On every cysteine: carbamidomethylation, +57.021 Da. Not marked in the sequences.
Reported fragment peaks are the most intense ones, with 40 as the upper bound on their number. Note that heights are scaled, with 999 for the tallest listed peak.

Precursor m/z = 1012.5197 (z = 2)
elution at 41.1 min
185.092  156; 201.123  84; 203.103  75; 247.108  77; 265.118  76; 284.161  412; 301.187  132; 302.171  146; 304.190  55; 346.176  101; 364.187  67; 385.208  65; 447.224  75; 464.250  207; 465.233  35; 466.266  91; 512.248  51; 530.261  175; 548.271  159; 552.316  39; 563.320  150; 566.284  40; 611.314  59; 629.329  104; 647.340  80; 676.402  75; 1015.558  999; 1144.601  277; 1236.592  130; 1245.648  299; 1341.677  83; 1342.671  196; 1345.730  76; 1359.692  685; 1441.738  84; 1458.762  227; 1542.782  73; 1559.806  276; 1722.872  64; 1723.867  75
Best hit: TTVYTVNTEPNQIVYGPK
Est. probability: 99%
Other candidates: n/a
Mods: none
Elemental formula: C91H142N22O30
Theoretical neutral mass: 2023.0262 Da
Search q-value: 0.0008
Stretches of unproven order: P10-Q12, G16-K18
Peak identities: 1015.558: y9, 1359.692: y12, 284.161: b3-H2O, 1245.648: y11, 1144.601: y10, 1559.806: y14, 1458.762: y13, 464.250: y4, 1342.671: y12-NH3, 548.271: b5-H2O, 185.092: b2-H2O, 563.320: y5, 302.171: b3, 301.187: y3, 346.176: TVY-H2O internal, 201.123: TV internal, 1441.738: y13-NH3, 1341.677: y12-H2O, 647.340: b6-H2O, 247.108: YT-H2O internal, 265.118: YT internal, 1723.867: b15, 447.224: b4-H2O, 203.103: b2, 676.402: y6, 1542.782: b14-H2O, 364.187: TVY internal, 1722.872: y15, 566.284: b5, 552.316: PNQIV internal, 465.233: b4

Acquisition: The biological source of the sample is Synechocystis sp. PCC 6803 substr. GT-I. Experimental condition: strain: PCC 6803 substrain GT-I; material: cells; medium: BG-11; setting: turbidostat photobioreactor, artificial day-night light regime, 7% CO2. Enzyme used for proteolysis: trypsin. Instrument: Q Exactive HF, HCD.